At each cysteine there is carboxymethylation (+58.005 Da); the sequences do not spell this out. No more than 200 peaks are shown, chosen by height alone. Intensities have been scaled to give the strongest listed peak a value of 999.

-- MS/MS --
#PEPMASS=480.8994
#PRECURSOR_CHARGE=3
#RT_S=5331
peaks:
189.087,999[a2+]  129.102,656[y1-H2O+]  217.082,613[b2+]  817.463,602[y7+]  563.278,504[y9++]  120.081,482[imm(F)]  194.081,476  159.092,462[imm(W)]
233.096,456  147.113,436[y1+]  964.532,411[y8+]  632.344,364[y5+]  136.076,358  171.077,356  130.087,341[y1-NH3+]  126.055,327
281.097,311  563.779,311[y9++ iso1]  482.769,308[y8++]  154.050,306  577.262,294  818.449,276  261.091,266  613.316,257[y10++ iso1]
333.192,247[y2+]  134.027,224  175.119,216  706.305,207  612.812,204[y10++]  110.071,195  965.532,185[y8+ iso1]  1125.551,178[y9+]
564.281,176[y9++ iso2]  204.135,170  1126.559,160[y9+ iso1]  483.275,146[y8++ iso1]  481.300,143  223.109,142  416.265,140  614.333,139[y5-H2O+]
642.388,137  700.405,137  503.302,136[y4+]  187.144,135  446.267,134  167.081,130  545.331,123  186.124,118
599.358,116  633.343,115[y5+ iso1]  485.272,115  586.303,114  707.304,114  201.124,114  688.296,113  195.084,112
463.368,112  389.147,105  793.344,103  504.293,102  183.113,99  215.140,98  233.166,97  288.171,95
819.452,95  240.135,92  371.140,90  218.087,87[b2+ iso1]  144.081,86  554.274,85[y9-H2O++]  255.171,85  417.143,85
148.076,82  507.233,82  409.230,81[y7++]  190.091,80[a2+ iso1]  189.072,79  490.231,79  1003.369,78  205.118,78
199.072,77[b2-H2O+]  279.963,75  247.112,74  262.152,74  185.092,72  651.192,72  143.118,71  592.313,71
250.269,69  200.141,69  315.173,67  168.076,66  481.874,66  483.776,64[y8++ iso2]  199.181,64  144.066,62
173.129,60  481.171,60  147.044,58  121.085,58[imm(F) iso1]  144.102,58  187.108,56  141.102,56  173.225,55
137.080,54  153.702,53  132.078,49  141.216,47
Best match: SEVCFGKEGLWK
Conf.: confident, 99%
Next best: none
Elemental formula: C65H97N15O20S
Cleavages seen: 8 of 11
Protein: Guanine nucleotide-binding protein-like 3 (GNL3, Q9BVP2)
Residues: 231-242
Species: Homo sapiens
Stretches of unproven order: S1-E2, G6-K7, G9-L10

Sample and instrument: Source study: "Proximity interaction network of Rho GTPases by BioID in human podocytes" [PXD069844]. Material from Homo sapiens was analysed. Conditions of this sample: material: immortalized podocytes, streptavidin pulldown; treatment: BioID bait Cdc42; genotype: wild type. The protein sample was treated with trypsin for digestion. Acquisition was done on Orbitrap Fusion.